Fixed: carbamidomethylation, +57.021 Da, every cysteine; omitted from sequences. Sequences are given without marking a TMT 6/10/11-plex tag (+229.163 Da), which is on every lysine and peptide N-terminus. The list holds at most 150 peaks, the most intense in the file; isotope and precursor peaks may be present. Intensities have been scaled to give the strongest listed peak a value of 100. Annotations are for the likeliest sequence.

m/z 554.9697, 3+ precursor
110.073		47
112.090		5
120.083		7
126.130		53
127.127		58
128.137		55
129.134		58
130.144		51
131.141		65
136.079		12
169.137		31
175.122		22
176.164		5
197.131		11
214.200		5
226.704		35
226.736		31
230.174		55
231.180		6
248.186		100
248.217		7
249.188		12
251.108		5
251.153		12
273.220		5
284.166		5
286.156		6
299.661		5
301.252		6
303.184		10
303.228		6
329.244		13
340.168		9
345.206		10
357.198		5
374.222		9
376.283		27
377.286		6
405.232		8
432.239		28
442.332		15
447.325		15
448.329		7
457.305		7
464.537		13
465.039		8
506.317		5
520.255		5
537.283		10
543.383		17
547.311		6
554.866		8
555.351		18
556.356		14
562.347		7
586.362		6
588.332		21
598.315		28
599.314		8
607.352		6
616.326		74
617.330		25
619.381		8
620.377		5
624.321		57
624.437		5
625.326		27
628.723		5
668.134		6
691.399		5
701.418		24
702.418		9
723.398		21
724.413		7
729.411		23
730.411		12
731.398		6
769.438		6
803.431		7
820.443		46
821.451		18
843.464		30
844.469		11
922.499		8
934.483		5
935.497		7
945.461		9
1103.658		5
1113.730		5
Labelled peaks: 175.122 (y1 +R), 303.184 (y2 +Q), 374.222 (y3 +A), 537.283 (y4 +Y), 624.321 (y5 +S), 723.398 (y6 +V), 820.443 (y7 +P), 934.483 (y8 +N), 345.206 (b1 +D), 432.239 (b2 +S), 616.326 (b4 +PS), 729.411 (b5 +I), 843.464 (b6 +N), 286.156 (y2-17), 357.198 (y3-17), 520.255 (y4-17), 803.431 (y7-17), 598.315 (b4-18), 922.499 (b7-18), 588.332 (a4), 701.418 (a5), 284.166 (int(PVS)), 112.090 (imm(R-17)), 136.079 (imm(Y)), 230.174 (whole tag), 126.130 (tag reporter), 127.127 (tag reporter), 128.137 (tag reporter), 129.134 (tag reporter), 130.144 (tag reporter), 131.141 (tag reporter), 231.180 (whole tag+i), 599.314 (b4-18+i), 617.330 (b4+i), 625.326 (y5+i), 702.418 (a5+i), 724.413 (y6+i), 730.411 (b5+i), 821.451 (y7+i), 844.469 (b6+i)
Candidates, best first:
- DSPSINPVSYAQR [secure, 99%]
Modifications: only the fixed ones; Precursor error: +17.8 ppm; Backbone bonds with an ion: 11 of 12; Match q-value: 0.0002; Neutral mass: 1661.887 Da; Residues the ladder does not order: P3-S4

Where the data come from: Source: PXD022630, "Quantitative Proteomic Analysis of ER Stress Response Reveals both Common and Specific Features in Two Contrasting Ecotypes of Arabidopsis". The sample is from Arabidopsis thaliana. Sample details: material: whole seedlings. Peptides were produced with trypsin as the protease. How were the spectra acquired? On Q Exactive, using HCD.